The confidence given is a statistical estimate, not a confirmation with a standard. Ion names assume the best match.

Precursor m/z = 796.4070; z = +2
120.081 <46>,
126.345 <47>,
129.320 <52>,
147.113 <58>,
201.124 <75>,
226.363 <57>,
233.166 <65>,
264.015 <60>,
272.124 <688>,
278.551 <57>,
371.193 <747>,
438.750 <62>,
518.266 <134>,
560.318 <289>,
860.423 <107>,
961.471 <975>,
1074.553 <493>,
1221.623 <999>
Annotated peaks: y1 +K at 147.113; y4 +QRE at 560.318; y7 +NAD at 860.423; y8 +T at 961.471; y9 +I at 1074.553; y10 +F at 1221.623; b2 +[Carbamyl]-DL at 272.124; b3 +V at 371.193; b4 +F at 518.266; imm. F at 120.081
Ranking: {"[Carbamyl]-DLVFITNADQREK": "85%"}
Molecular formula: C68H110N20O24 | Bonds covered: 7 of 12 | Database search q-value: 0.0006 | Observed mass: 1590.799 Da

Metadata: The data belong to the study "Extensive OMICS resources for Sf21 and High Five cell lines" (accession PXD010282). The study's record names Spodoptera frugiperda and Trichoplusia ni. Experimental condition: strain: High Five; material: cells; extract: tryptic peptides, high pH reversed-phase prefractionated; method: MaxQuant Andromeda peak list, HCD FTMS. Digested with trypsin. Charge deconvolution was applied to those fragments whose charge was readable.